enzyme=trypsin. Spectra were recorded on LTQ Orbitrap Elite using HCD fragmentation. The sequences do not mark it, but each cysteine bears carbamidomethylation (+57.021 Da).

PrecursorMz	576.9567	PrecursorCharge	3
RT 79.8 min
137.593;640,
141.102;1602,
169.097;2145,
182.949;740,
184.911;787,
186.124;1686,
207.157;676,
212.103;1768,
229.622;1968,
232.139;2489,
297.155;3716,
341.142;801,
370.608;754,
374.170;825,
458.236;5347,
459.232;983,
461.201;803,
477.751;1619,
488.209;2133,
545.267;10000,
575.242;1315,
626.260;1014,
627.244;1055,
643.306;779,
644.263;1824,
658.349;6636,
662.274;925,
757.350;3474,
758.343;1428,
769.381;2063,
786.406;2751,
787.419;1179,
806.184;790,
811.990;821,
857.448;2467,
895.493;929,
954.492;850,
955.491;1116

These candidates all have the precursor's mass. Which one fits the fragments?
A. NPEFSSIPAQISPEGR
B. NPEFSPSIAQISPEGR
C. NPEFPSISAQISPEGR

Option A. b and y ions matched: 14 for A, 11 for B and 10 for C.

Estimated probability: 0.99
Fragment assignments: 232.139 = y2 +GR, 458.236 = y4 +PE, 229.622 = y4++, 545.267 = y5 +S, 658.349 = y6 +I, 786.406 = y7 +Q, 857.448 = y8 +A, 954.492 = y9 +P, 477.751 = y9++, 212.103 = b2 +NP, 341.142 = b3 +E, 488.209 = b4 +F, 575.242 = b5 +S, 662.274 = b6 +S, 769.381 = y7-NH3, 644.263 = b6-H2O, 757.350 = b7-H2O, 758.343 = b7-NH3, 141.102 = internal-PA-CO, 169.097 = internal-PA, 297.155 = internal-PAQ, 374.170 = internal-PEF, 461.201 = internal-PEFS